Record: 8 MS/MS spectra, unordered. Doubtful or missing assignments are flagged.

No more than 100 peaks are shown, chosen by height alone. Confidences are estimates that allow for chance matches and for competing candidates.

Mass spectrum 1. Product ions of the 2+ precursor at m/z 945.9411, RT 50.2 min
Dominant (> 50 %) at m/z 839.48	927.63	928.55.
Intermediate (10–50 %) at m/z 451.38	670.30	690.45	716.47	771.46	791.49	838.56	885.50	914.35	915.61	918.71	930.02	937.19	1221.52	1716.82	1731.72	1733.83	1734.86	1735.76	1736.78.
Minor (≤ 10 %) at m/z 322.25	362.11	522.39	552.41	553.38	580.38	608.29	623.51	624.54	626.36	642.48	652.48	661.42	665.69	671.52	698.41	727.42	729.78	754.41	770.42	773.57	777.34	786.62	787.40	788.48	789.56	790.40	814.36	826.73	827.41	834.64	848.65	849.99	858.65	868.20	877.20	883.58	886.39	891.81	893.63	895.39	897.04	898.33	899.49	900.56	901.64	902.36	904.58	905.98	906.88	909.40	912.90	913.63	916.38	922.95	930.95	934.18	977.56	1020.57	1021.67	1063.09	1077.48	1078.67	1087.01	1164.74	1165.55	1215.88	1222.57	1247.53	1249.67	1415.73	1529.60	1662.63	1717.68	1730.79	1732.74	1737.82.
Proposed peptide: (+304.21)-GGGGHGSYGSGSSSGGYR (near certain)
Chemical formula: C71[13C]7H116N24[15N]2O29 | Error: +5.3 ppm | Cleavages seen: 8 of 17 | Protein: Keratin, type II cytoskeletal 1 (KRT1, P04264) | Location: 571-588 | Measured neutral mass: 1889.868 Da | Stretches of unproven order: G2-H5, G9-S10, G11-S12, S13-Y17
Annotation:
- precursor-18^2, 937.19
- y10, 914.35
- y13, 1221.52
- b17, 1716.82
- b5, 670.30
- y8, 770.42
- a5, 642.48
- b8, 977.56
- b7, 814.36
- b6, 727.42
- y6-18, 608.29
- y13 M+1, 1222.57
- y17, 1529.60
- y11, 1077.48
- b17 M+1, 1717.68
- y6, 626.36
- y11 M+1, 1078.67
- b12-18, 1247.53
- b1, 362.11

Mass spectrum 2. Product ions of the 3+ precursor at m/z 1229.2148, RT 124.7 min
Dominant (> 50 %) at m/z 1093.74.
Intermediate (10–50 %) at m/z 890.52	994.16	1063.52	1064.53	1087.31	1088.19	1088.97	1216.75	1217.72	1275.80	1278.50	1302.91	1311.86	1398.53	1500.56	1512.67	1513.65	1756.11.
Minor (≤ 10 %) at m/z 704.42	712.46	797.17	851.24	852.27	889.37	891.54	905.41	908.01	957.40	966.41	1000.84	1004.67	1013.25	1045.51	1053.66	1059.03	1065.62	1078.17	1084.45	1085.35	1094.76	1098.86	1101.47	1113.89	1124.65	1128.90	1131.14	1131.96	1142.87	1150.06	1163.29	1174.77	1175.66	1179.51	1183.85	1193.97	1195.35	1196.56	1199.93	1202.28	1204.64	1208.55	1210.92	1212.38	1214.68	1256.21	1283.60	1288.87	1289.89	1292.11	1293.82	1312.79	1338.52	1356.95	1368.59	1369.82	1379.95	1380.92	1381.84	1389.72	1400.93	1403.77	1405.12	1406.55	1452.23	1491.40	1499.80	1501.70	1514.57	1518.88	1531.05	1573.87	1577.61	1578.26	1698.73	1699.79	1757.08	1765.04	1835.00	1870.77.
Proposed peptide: (+304.21)-TGQIWPN(+0.98)DGEGAFHGDADGSFGTPPGYGC(+57.02)AADR (toss-up); alternatively (+304.21)-TGQIWPNDGEGAFHGDADGSFGTPPGYGC(+57.02)AADR isolated at M+1 (long shot)
Either deamidation, or the instrument picked a heavier isotope.
Protein: Breakpoint cluster region protein (BCR, P11274) | Location: 410-442 | Measured neutral mass: 3684.623 Da
Annotation for the leading candidate:
- b18^2, 1087.31
- y10, 1063.52
- y15, 1512.67
- b5, 890.52
- y10 M+1, 1064.53
- b32^2, 1756.11
- y15 M+1, 1513.65
- y28^2, 1398.53
- y8-18, 851.24
- y17 or b31^2, 1698.73
- b5 M+1, 891.54
- b4, 704.42
- y13, 1368.59
- y21^2, 1078.17
- y20^2, 1004.67
- b10, 1403.77
- y8-18 M+1, 852.27
- y9, 966.41
- y10-18, 1045.51
- y19, 1870.77

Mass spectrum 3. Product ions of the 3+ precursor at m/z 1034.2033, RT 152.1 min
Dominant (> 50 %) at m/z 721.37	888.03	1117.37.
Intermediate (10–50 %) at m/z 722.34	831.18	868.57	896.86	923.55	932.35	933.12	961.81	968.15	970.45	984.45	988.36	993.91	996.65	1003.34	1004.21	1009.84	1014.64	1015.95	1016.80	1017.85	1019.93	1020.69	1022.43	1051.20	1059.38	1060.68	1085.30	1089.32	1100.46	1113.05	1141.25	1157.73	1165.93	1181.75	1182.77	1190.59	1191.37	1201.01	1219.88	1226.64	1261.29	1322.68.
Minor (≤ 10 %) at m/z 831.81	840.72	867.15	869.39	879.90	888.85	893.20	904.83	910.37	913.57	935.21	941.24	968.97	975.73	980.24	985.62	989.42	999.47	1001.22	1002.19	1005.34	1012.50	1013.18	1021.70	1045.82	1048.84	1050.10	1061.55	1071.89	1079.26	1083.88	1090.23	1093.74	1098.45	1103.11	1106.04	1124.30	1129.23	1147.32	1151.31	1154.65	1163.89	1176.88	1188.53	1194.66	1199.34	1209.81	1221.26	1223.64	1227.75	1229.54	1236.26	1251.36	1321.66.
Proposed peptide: (+304.21)-SYAMQVNQPLQTVLNQLFPGYGN(+0.98)GR (toss-up)
Measured neutral mass: 3099.588 Da
Annotation:
- b17^2, 1117.37
- y7, 721.37
- b18^2, 1190.59
- b15^2, 996.65
- b16^2, 1060.68
- y7 M+1, 722.34
- b6, 984.45
- b8, 1226.64
- b7, 1098.45
- y11, 1223.64
- b8 M+1, 1227.75
- b6 M+1, 985.62

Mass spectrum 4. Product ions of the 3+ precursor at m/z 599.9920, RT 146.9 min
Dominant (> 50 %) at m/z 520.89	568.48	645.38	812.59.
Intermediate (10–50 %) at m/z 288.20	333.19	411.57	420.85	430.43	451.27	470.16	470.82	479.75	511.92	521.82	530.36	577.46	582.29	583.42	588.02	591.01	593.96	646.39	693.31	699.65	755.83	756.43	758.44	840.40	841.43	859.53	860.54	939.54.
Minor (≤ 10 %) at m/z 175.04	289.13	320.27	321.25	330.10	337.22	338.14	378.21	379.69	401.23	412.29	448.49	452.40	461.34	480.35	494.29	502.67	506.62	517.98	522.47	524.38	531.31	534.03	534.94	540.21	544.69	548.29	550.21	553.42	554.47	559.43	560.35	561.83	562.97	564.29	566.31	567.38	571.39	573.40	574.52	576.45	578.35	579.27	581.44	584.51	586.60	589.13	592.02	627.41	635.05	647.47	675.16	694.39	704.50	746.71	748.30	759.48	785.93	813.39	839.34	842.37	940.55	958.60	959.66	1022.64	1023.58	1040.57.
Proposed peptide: (+304.21)-GN(+0.98)DTFVTLDEILR (very likely)
Chemical formula: C73[13C]7H129N17[15N]2O27 | Error: +3.4 ppm | Cleavages seen: 9 of 12 | Protein: Double-strand break repair protein MRE11 (MRE11, P49959) | Location: 33-45 | Measured neutral mass: 1796.954 Da | Stretches of unproven order: G1-T4
Annotation:
- b8-18^2, 568.48
- b7^2, 520.89
- y5, 645.38
- b12^2, 812.59
- b6^2, 470.16
- y7, 859.53
- b11^2, 755.83
- b5, 840.40
- b8^2, 577.46
- y6, 758.44
- y7 M+1, 860.54
- y7^2, 430.43
- b7-18^2, 511.92
- b10^2, 699.65
- b5^2, 420.85
- b5 M+1, 841.43
- b6, 939.54
- y5 M+1, 646.39
- y8^2, 479.75
- y2, 288.20
- y4, 530.36
- b4, 693.31
- b6 M+1, 940.55
- y8, 958.60
- y6 M+1, 759.48
- a3, 564.29
- y3, 401.23
- y9^2, 553.42
- y4 M+1, 531.31
- y5-18, 627.41
- b4 M+1, 694.39
- y8 M+1, 959.66
- b7, 1040.57

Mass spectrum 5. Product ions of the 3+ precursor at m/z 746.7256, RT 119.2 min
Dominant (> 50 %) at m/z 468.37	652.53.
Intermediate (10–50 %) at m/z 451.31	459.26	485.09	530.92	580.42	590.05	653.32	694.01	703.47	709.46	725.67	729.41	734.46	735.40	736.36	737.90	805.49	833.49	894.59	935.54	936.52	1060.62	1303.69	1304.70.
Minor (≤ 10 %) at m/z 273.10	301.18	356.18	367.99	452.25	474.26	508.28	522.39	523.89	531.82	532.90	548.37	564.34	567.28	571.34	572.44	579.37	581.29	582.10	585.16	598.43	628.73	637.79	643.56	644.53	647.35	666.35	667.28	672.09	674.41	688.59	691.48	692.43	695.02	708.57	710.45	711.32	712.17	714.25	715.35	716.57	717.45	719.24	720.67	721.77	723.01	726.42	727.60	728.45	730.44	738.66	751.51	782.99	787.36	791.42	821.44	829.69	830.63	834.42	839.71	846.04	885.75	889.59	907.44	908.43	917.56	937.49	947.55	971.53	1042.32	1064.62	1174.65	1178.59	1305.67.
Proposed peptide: (+304.21)-N(+0.98)QWVNLNEPEEEK(+304.21) (toss-up); alternatively (+304.21)-NQ(+0.98)WVNLNEPEEEK(+304.21) (toss-up)
Same sequence; the site is what is uncertain.
Protein: Protein transport protein Sec16A (SEC16A, O15027) | Location: 2138-2150 | Measured neutral mass: 2237.155 Da
Annotation for the leading candidate:
- b8^2, 652.53
- y5^2, 468.37
- y5, 935.54
- y1, 451.31
- b8, 1303.69
- b3, 734.46
- b8 M+1, 1304.70
- b6^2, 530.92
- y5 M+1, 936.52
- b4, 833.49
- y9^2, 703.47
- y2, 580.42
- y3, 709.46
- a4, 805.49
- b6, 1060.62
- b12^2, 894.59
- y7^2, 590.05
- y6^2, 532.90
- b5, 947.55
- b4 M+1, 834.42
- y11^2, 846.04
- b7, 1174.65
- y6, 1064.62
- b2, 548.37
- y3-18, 691.48
- y2 M+1, 581.29
- y3 M+1, 710.45
- y1 M+1, 452.25
- y7, 1178.59
- y5-18, 917.56

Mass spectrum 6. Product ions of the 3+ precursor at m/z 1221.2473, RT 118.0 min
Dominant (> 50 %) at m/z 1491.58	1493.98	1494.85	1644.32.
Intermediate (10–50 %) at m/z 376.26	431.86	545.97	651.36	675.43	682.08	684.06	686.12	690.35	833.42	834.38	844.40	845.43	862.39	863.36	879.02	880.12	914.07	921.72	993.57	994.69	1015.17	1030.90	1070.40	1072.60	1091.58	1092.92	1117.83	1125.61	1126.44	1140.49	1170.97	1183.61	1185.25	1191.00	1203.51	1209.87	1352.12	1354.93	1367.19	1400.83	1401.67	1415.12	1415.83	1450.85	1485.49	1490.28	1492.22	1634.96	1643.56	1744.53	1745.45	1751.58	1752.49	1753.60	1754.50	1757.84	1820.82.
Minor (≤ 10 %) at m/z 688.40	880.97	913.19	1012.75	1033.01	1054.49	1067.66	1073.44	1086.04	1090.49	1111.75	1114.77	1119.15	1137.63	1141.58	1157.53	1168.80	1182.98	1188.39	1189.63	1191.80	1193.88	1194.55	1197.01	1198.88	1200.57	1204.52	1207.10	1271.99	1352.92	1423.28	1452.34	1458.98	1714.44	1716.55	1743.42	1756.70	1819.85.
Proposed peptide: (+304.21)-APSDSAPGC(+57.02)SPC(+57.02)TGGLPAN(+0.98)IQLDIDGDRETER (toss-up); alternatively (+304.21)-APSDSAPGC(+57.02)SPC(+57.02)TGGLPANIQ(+0.98)LDIDGDRETER (long shot)
Same sequence; the site is what is uncertain.
Measured neutral mass: 3660.720 Da
Annotation for the leading candidate:
- y28^2, 1493.98
- b12, 1491.58
- y31^2, 1643.56
- y7^2, 431.86
- y9^2, 545.97
- y7, 862.39
- y26^2, 1415.12
- b31^2, 1744.53
- b18^2, 994.69
- y7-18, 844.40
- b6, 833.42
- b4, 675.43
- b1, 376.26
- y27^2, 1450.85
- y7 M+1, 863.36
- y7-18 M+1, 845.43
- b25^2, 1400.83
- b16 M+1, 1820.82
- b6 M+1, 834.38
- y5, 690.35
- y9, 1090.49
- b16, 1819.85
- y20^2, 1086.04

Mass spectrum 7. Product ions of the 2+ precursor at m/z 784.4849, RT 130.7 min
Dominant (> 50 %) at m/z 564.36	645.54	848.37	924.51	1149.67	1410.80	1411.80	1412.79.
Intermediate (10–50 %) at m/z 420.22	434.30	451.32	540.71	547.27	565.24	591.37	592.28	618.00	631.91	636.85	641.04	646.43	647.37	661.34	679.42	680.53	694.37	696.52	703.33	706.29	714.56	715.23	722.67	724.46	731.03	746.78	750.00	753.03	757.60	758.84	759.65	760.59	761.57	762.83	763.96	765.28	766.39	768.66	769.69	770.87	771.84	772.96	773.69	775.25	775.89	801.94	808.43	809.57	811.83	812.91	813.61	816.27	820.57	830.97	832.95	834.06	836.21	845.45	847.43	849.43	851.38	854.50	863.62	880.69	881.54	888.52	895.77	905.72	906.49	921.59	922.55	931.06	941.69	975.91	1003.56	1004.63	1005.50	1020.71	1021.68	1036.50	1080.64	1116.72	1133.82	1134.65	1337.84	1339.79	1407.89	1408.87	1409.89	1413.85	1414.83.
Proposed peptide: (+304.21)-EIVLEDLK(+304.21) isolated at M+1 (near certain)
Chemical formula: C59[13C]14H125N11[15N]4O21 | Cleavages seen: 7 of 7 | Protein: RB1-inducible coiled-coil protein 1 (RB1CC1, Q8TDY2) | Location: 956-963 | Measured neutral mass: 1566.955 Da (M+1 peak) | Stretches of unproven order: none
Annotation:
- y2, 564.36
- b6, 1003.56
- precursor-18^2, 775.25
- y1, 451.32
- b6 M+1, 1004.63
- b1, 434.30
- y3, 679.42
- y5, 921.59
- b2, 547.27
- y2 M+1, 565.24
- y6, 1020.71
- b7 or y7-17, 1116.72
- y4, 808.43
- b5, 888.52
- y6 M+1, 1021.68
- y4 M+1, 809.57
- y7, 1133.82
- y5 M+1, 922.55

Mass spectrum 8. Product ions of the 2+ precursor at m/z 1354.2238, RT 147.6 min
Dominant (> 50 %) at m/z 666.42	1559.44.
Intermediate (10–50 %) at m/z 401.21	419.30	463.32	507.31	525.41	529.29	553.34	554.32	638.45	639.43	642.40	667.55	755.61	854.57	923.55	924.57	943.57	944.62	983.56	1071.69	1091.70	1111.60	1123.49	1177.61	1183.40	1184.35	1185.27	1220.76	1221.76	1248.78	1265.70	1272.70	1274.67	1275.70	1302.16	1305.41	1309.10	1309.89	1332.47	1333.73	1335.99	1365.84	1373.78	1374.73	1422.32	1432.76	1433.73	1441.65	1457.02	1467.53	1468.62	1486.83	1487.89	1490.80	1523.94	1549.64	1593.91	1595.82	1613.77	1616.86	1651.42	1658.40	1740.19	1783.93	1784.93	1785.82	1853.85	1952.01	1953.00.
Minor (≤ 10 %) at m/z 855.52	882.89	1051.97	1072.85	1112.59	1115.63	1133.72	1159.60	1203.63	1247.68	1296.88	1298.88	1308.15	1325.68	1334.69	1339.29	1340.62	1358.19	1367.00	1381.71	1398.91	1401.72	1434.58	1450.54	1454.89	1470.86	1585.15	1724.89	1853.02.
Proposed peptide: (+304.21)-TFLPC(+57.02)PAELVYQ(+0.98)EVILQPER (very likely); alternatively (+304.21)-TFLPC(+57.02)PAELVYQEVILQPER isolated at M+1 (long shot)
Either deamidation, or the instrument picked a heavier isotope.
Chemical formula: C118[13C]7H196N26[15N]2O36S | Error: +2.5 ppm | Cleavages seen: 13 of 19 | Protein: StAR-related lipid transfer protein 3 (STARD3, Q14849) | Location: 287-306 | Measured neutral mass: 2706.433 Da | Stretches of unproven order: T1-F2, P4-C5, P6-A7, V14-I15, P18-R20
Annotation for the leading candidate:
- b3, 666.42
- b2, 553.34
- y15, 1784.93
- y8, 983.56
- y10, 1275.70
- b10, 1432.76
- b8, 1220.76
- b5, 923.55
- b8 M+1, 1221.76
- b3 M+1, 667.55
- b10 M+1, 1433.73
- b9, 1333.73
- a3, 638.45
- y5, 642.40
- y3, 401.21
- y4, 529.29
- y15 M+1, 1785.82
- b13, 1853.85
- y11, 1374.73
- b11, 1595.82
- y7, 854.57
- b5 M+1, 924.57
- a2, 525.41
- b2 M+1, 554.32
- y13, 1616.86
- b7, 1091.70
- y9, 1112.59
- y7 M+1, 855.52
- b9 M+1, 1334.69
- b12, 1724.89

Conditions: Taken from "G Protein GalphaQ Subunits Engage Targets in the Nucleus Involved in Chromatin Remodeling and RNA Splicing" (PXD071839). Source organism: Homo sapiens. Recorded for this sample: strain: HEK293A; material: cells; extract: streptavidin pulldown of biotinylated proteins; multiplexed conditions: Galphaq(Q209L)-TurboID, Galphaq(wild type)-TurboID, TurboID-CaaX control. Digested with trypsin. MS/MS on Orbitrap Fusion, fragmentation by CID. Fragment masses are of low resolution, good to about 0.5 m/z.